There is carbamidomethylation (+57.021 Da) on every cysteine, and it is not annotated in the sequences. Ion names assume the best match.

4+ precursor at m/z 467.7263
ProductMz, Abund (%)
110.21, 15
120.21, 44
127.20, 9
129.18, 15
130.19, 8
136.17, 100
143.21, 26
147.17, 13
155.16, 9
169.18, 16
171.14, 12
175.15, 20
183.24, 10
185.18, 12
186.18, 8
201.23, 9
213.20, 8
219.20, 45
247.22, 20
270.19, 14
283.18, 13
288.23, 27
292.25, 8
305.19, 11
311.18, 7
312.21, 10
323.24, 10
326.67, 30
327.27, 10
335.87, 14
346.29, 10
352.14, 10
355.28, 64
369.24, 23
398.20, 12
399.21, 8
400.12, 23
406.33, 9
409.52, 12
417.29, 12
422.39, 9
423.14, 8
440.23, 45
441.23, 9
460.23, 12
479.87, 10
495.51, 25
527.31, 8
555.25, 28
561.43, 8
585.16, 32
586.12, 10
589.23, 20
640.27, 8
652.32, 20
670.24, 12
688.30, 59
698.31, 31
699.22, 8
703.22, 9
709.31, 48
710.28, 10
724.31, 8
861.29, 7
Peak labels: 175.15 y1 +R, 312.21 y2 +H, 369.24 y3 +G, 185.18 y3^2, 440.23 y4 +A, 555.25 y5 +D, 652.32 y6 +P, 326.67 y6^2, 709.31 y7 +G, 355.28 y7^2, 323.24 b3 +GQH, 585.16 b5 +FD, 698.31 b6 +I, 861.29 b7 +Y, 352.14 y3-NH3, 495.51 b8^2 or y10-H2O^2, 120.21 immonium F, 136.17 immonium Y, 441.23 y4 isotope, 586.12 b5 isotope, 699.22 b6 isotope, 710.28 y7 isotope
Leading candidate: GQHFDIYQGIGPDAGHR
ID confidence: 99%
Modifications: none; Precursor error: -0.0 ppm; Cleavages seen: 11 of 16; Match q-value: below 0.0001; Neutral mass: 1866.876 Da; Residues the ladder does not order: G1-H3, F4-D5, Q8-I10

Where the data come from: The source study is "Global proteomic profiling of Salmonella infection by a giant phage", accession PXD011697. organism=Salmonella phage SPN3US. Sample details: material: cells; medium: M9CA medium with glucose. Protease used: trypsin. Tandem mass spectra were obtained on Orbitrap Fusion Lumos. Fragment m/z values are accurate only to about 0.5.